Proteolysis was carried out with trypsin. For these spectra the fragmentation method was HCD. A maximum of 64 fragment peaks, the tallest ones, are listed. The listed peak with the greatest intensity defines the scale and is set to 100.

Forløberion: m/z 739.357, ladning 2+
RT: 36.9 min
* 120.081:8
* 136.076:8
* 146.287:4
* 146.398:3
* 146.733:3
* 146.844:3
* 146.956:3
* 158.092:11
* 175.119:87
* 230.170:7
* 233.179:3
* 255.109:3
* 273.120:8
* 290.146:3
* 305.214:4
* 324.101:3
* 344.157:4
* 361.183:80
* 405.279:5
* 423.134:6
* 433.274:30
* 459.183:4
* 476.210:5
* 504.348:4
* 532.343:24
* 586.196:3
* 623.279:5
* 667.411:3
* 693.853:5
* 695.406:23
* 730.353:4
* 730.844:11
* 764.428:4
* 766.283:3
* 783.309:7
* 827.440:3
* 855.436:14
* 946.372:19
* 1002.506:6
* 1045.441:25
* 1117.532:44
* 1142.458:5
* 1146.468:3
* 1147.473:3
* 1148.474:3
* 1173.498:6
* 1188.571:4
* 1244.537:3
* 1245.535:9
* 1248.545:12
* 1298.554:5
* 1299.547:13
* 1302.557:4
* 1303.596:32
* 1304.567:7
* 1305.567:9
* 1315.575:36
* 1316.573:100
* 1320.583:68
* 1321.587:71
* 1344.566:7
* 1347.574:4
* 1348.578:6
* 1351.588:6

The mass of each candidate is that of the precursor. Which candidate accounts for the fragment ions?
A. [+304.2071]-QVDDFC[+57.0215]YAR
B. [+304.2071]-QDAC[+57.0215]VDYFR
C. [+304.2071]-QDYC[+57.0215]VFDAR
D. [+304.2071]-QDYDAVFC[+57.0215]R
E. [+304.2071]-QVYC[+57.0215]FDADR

[+304.2071]-QVYC[+57.0215]FDADR, option E. Matched b and y ions stand at 6 for A, 4 for B, 6 for C, 4 for D and 16 for E.

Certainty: firm
Peak assignments: 120.081 -> immonium F, 136.076 -> immonium Y, 158.092 -> y1-NH3, 175.119 -> y1, 273.120 -> y2-NH3, 290.146 -> y2, 305.214 -> cleaved tag, 324.101 -> internal YC[+57.0215], 344.157 -> y3-NH3, 361.183 -> y3, 405.279 -> a1, 423.134 -> internal C[+57.0215]FD, 433.274 -> b1, 459.183 -> y4-NH3, 476.210 -> y4, 504.348 -> a2, 532.343 -> b2, 586.196 -> internal YC[+57.0215]FD, 623.279 -> y5, 667.411 -> a3, 695.406 -> b3, 730.353 -> p-H2O++, 730.844 -> p-NH3++, 766.283 -> y6-NH3, 783.309 -> y6, 827.440 -> a4, 855.436 -> b4, 946.372 -> y7, 1002.506 -> b5, 1045.441 -> y8, 1117.532 -> b6, 1188.571 -> b7, 1303.596 -> b8